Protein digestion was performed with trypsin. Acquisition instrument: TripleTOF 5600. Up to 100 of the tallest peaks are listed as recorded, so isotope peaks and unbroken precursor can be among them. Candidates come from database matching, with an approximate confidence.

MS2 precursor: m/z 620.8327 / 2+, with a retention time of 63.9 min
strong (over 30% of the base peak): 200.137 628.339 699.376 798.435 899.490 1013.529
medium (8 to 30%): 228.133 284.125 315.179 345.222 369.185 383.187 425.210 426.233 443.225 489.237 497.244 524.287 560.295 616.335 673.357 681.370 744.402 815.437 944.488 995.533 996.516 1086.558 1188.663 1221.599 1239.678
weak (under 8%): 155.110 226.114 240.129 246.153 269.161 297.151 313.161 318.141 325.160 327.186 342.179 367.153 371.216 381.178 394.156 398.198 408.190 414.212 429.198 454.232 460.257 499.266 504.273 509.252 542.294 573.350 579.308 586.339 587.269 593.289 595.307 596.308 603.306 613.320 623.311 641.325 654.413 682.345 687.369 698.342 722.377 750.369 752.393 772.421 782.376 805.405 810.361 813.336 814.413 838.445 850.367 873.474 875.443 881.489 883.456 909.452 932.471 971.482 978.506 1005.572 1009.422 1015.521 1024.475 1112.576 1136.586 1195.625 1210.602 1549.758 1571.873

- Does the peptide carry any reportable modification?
  No, there is none to report.

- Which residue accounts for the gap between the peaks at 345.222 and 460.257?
  Observed difference: 115.035. Matching residue: aspartate (D). Residue mass: 115.027.

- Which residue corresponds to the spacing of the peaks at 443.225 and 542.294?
  They sit 99.069 apart, and that matches valine (V) (residue mass 99.068).

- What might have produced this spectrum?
  NINTVAPADVAR - very strong

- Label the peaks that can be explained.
  200.137 [a2], 228.133 [b2], 246.153 [y2], 284.125 [PAD internal], 342.179 [b3], 345.222 [y3], 425.210 [b4-H2O], 443.225 [b4], 460.257 [y4], 524.287 [b5-H2O], 542.294 [b5], 595.307 [b6-H2O], 596.308 [b6-NH3], 613.320 [b6], 628.339 [y6], 681.370 [y7-H2O], 682.345 [y7-NH3], 699.376 [y7], 798.435 [y8], 881.489 [y9-H2O], 899.490 [y9], 978.506 [b10-NH3], 995.533 [b10], 996.516 [y10-NH3], 1013.529 [y10]

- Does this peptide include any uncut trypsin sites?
  No missed cleavages.

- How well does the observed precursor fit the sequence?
  -5.1 ppm, based on a calculated m/z of 620.8359.

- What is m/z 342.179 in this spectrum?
  The peak at m/z 342.179 is b3: the first 3 residues (NIN), charge 1+.